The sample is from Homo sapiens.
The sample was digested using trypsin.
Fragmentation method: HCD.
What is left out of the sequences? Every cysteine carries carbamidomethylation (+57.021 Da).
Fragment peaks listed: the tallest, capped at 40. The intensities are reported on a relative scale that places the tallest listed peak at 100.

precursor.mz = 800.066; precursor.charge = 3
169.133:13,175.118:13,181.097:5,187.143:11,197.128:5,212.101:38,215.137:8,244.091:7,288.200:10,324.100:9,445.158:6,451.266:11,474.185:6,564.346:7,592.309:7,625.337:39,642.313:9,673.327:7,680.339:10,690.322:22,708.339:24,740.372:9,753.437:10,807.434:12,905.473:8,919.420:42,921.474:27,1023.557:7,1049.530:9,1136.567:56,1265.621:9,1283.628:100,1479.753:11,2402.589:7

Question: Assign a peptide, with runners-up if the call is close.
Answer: YCGTLLPNPVFSQNNELYLR - high

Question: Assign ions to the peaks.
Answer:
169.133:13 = int(PV-CO),175.118:13 = y1+,181.097:5 = none,187.143:11 = int(TL-CO),197.128:5 = int(PV),212.101:38 = int(PN),215.137:8 = int(TL),244.091:7 = int(NE),288.200:10 = y2+,324.100:9 = b2+,445.158:6 = none,451.266:11 = y3+,474.185:6 = none,564.346:7 = y4+,592.309:7 = none,625.337:39 = none,642.313:9 = y10++,673.327:7 = int(PVFSQN),680.339:10 = a6+,690.322:22 = b6-H2O+,708.339:24 = b6+,740.372:9 = y12++,753.437:10 = none,807.434:12 = y6+,905.473:8 = none,919.420:42 = b8+,921.474:27 = y7+,1023.557:7 = none,1049.530:9 = y8+,1136.567:56 = y9+,1265.621:9 = y10-H2O+,1283.628:100 = y10+,1479.753:11 = y12+,2402.589:7 = none

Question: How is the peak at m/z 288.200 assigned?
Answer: For m/z 288.200, the assignment is y2+: the last 2 residues (LR), charge 1+.

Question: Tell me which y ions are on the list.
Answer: y1, y2, y3, y4, y6, y7, y8, y9, y10 and y12.

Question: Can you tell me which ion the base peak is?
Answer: For m/z 1283.628, the assignment is y10+: the last 10 residues (FSQNNELYLR), charge 1+.